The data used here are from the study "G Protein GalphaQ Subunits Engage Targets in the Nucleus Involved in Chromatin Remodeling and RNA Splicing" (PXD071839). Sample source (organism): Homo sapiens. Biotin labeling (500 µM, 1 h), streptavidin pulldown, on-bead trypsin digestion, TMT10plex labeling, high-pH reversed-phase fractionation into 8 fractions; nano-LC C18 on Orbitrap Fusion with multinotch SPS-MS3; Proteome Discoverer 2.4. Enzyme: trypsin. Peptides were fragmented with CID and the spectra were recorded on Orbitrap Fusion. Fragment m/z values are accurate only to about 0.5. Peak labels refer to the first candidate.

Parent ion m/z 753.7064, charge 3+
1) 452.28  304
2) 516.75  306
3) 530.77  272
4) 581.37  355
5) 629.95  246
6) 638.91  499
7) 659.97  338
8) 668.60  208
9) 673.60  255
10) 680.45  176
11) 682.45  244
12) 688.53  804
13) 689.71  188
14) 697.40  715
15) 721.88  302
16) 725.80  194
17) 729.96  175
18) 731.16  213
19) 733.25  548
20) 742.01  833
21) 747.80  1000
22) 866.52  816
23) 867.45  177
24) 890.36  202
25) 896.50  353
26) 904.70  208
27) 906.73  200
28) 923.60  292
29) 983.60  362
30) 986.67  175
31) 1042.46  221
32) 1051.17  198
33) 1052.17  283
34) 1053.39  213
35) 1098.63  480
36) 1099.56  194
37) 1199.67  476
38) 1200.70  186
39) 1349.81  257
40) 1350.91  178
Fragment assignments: 747.80: precursor-H2O+++; 866.52: b5; 697.40: y13++; 638.91: b9++; 1098.63: y10; 1199.67: y11; 983.60: y9; 581.37: b8++; 896.50: y8; 452.28: b1; 923.60: b6; 530.77: b7++; 673.60: b10-H2O++; 629.95: b9-H2O++; 682.45: b10++; 904.70: y17++; 1099.56: y10 13C; 1200.70: y11 13C; 867.45: b5 13C; 680.45: b3; 986.67: b16++
Likeliest peptide: [+304.2071]-FPMADGHTDSYSTSAVLR 99%
Mods: a TMTpro tag on the N-terminus
Elemental formula: C92[13C]7H152N24[15N]2O32S
Monoisotopic mass: 2258.0962 Da
Precursor mass error: +0.5 ppm
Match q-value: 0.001
Organism: Homo sapiens
Order not fixed by the main ion series: P2-M3, A4-D5, Y11-V16, L17-R18